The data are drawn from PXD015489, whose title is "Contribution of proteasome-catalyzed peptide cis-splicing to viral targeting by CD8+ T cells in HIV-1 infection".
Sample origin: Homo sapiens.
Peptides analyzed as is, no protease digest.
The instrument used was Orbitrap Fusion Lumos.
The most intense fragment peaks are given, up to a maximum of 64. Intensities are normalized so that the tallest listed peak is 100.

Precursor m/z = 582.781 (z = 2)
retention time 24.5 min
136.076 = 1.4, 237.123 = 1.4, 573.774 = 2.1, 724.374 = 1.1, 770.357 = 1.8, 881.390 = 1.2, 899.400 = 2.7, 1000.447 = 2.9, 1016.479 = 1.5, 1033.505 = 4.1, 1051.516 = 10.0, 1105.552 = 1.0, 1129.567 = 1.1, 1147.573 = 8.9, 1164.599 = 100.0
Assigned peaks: 573.77 parent-H2O++
Likeliest peptide: EEEKQKSTW (tentative)